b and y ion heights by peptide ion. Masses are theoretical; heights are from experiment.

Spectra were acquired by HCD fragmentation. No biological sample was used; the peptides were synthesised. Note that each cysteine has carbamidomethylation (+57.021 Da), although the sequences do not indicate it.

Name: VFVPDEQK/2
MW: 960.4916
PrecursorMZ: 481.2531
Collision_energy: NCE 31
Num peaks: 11
147.113 3 y1
247.144 75 b2
275.171 7 y2
308.650 9 y5++
346.213 3 b3
358.185 3 y6++
404.214 7 y3
519.241 6 y4
616.294 100 y5
715.362 44 y6
862.430 9 y7

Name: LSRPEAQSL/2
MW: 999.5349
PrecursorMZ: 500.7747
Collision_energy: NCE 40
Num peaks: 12
132.102 75 y1
201.123 33 b2
219.134 81 y2
292.164 5 b5++
327.682 11 b6++
357.224 38 b3
454.277 6 b4
583.320 100 b5
654.357 72 b6
782.416 58 b7
869.448 15 b8
887.458 10 y8

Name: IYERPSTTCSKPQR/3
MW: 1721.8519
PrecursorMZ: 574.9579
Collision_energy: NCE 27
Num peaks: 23
175.119 11 y1
277.155 12 b2
308.182 6 y5++
388.198 9 y6++
400.230 61 y3
438.721 9 y7++
474.743 6 b8++
528.325 5 y4
562.298 6 b4
581.288 12 y10++
615.357 24 y5
659.338 9 y11++
659.351 9 b5
662.322 8 b11++
723.860 78 y12++
774.877 6 b13++
775.388 20 y6
805.391 100 y13++
847.431 8 b7
876.436 5 y7
948.479 14 b8
1108.509 8 b9
1195.541 17 b10